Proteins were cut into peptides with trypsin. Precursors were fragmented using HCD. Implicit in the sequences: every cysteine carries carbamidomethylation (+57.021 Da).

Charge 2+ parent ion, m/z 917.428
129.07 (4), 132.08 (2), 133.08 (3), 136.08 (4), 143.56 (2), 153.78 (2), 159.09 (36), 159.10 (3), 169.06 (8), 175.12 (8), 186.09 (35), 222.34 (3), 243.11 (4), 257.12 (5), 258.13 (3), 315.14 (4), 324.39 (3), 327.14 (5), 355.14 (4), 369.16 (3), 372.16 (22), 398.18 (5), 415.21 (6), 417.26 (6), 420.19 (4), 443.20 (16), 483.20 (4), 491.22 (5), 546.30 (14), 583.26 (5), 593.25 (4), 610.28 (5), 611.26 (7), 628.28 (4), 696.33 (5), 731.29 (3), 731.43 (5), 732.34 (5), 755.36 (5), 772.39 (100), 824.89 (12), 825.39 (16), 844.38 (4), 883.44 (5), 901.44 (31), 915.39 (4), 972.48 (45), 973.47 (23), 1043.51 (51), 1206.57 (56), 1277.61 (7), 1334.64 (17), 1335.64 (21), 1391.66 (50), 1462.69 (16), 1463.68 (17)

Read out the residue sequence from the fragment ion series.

The precursor m/z of 917.428 at charge 2+ translates to a neutral mass of 1832.841 Da.

y ladder from the C-terminus, baseline water + proton = 19.018:
y1 175.12: +156.10 = R
y3 417.26: +242.14 = perhaps E + L/I, or K + N (order unknown)
y4 546.30: +129.04 = E
y6 772.39: +226.09 = perhaps E + P (order unknown)
y7 901.44: +129.05 = E
y8 972.48: +71.04 = A
y9 1043.51: +71.03 = A
y10 1206.57: +163.06 = Y
y11 1277.61: +71.04 = A
y12 1334.64: +57.03 = G
y13 1391.66: +57.02 = G
y14 1462.69: +71.03 = A
Gap between the last y ion and the whole peptide (MH+): 371.16 = a stretch of undetermined residues

b ladder (N-terminus first), start = proton (1.007):
b2 186.09: +185.08 = perhaps A + N, or G + Q (order unknown)
b3 372.16: +186.07 = W
b4 443.20: +71.04 = A
b ion 628.28: +185.08 = perhaps A + N, or G + Q (order unknown)

These steps get as far as <185.08>WAGGAYAAE<226.09>E<242.14>R, leaving the gaps open.

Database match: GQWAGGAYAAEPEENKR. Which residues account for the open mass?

GQ weighs 185.080, for the gap of 185.08.
PE weighs 226.095, for the gap of 226.09.
NK weighs 242.138, for the gap of 242.14.
The peptide's calculated mass is 1832.844 Da.

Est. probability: 0.99
Marked peaks: 129.07: internal AG | 136.08: imm. Y | 159.09: imm. W | 169.06: b2-17 | 175.12: y1 | 186.09: b2 | 257.12: internal AGGA | 258.13: internal WA | 315.14: internal QW | 355.14: b3-17 | 372.16: b3 | 415.21: a4 | 417.26: y3 | 443.20: b4 | 483.20: b5-17 | 546.30: y4 | 610.28: b7-18 | 611.26: b7-17 | 628.28: b7 | 696.33: y13^2+ | 755.36: y6-17 | 772.39: y6 | 824.89: y15^2+ | 825.39: y15^2+ M+1 | 883.44: y7-18 | 901.44: y7 | 972.48: y8 | 1043.51: y9 | 1206.57: y10 | 1277.61: y11 | 1334.64: y12 | 1335.64: y12 M+1 | 1391.66: y13 | 1462.69: y14 | 1463.68: y14 M+1